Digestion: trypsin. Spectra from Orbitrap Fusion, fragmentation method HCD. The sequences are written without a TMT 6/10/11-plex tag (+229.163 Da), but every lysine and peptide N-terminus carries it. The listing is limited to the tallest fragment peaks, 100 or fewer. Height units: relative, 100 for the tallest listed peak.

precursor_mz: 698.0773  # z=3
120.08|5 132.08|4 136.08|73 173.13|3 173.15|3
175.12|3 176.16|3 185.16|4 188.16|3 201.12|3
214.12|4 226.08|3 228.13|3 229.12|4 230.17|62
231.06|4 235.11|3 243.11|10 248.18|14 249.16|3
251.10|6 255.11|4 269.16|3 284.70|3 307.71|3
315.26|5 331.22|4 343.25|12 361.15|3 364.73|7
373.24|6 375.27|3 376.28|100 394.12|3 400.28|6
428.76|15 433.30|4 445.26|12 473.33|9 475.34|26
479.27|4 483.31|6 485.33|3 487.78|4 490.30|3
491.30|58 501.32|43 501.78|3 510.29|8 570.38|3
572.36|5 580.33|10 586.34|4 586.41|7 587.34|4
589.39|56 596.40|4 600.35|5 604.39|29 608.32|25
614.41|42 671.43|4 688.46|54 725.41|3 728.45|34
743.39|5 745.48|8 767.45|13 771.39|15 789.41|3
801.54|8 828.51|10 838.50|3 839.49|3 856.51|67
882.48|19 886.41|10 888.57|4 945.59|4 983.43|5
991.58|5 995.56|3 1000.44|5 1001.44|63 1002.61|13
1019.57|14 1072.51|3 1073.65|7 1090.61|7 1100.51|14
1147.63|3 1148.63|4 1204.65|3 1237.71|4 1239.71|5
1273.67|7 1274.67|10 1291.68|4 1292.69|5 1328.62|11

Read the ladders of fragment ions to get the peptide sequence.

The precursor at m/z 698.0773, charge 3+, has a neutral mass of 2091.210 Da.

The y series goes from the C-terminus, and its starting value is water plus a proton (19.018):
y1 376.28: +357.26 = K(+229.16)
y2 475.34: +99.06 = V
y3 589.39: +114.05 = N
y4 688.46: +99.07 = V
y5 801.54: +113.08 = L/I
y6 888.57: +87.03 = S
y7 945.59: +57.02 = G
y8 1002.61: +57.02 = G
y9 1073.65: +71.04 = A
MH+ minus the last y ion: 1018.57 = residues left unassigned

We read the b series from the N-terminus, starting from a proton (1.007):
b1 343.25: +342.24 = L/I with the terminal +229.16
b2 400.28: +57.03 = G
b3 501.32: +101.04 = T
b4 614.41: +113.09 = L/I
b5 728.45: +114.04 = N
b6 856.51: +128.06 = Q
b7 1019.57: +163.06 = Y
b8 1090.61: +71.04 = A
b9 1147.63: +57.02 = G
b10 1204.65: +57.02 = G
b11 1291.68: +87.03 = S

Result: LGTINQYAGGSIVNVK, 2091.209 Da (calculated). The masses do not tell L from I, so that choice is not read from the ladders.

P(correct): 0.99
What each peak is:
y1: 376.28
Imm-Y: 136.08
b6: 856.51
tag ion: 230.17
y3: 589.39
y4: 688.46
b3: 501.32
b4: 614.41
b5: 728.45
y2: 475.34
b7: 1019.57
y8: 1002.61
b1: 343.25
internal NQ: 243.11
a6: 828.51
b11-H2O 13C: 1274.67
a3: 473.33
y5: 801.54
y9: 1073.65
b11-H2O: 1273.67
b8: 1090.61
a4: 586.41
b3-H2O: 483.31
b2: 400.28
y3-NH3: 572.36
b11 13C: 1292.69
a1: 315.26
a7: 991.58
internal VN: 214.12
y6: 888.57
b11: 1291.68
b4-H2O: 596.40
y7: 945.59
y4-NH3: 671.43
b9 13C: 1148.63
internal IN: 228.13
b10: 1204.65
b6-H2O: 838.50
b9: 1147.63
internal SI-CO: 173.13
internal YA: 235.11
b6-NH3: 839.49
internal SI: 201.12